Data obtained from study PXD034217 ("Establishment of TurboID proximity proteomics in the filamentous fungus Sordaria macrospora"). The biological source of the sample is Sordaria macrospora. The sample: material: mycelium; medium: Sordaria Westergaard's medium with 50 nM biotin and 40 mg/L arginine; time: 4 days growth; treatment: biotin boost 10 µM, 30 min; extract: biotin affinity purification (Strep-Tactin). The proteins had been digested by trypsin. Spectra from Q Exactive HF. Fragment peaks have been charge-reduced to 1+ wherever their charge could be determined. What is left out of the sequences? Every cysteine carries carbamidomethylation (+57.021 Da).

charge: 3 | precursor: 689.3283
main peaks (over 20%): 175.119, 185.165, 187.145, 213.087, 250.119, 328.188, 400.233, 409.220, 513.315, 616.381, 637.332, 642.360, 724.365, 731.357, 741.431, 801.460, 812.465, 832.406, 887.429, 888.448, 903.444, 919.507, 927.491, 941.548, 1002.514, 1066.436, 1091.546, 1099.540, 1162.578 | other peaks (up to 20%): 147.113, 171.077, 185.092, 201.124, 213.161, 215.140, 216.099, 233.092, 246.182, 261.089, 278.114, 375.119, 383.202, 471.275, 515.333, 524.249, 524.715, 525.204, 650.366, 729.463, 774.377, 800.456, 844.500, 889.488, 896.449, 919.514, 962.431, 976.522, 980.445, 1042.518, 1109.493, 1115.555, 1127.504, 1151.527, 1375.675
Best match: NTFHGHEQDIYSLDFSR
Match confidence: fairly high
Share of listed intensity explained: 20%
Bond coverage: 8 of 16
Observed mass: 2064.963 Da
Peak labels:
m/z 175.12: y1
m/z 216.10: b2
m/z 409.22: y3
m/z 524.25: y4
m/z 524.72: b9-H2O++
m/z 525.20: b9-NH3++
m/z 637.33: y5
m/z 724.37: y6
m/z 887.43: y7
m/z 1066.44: b9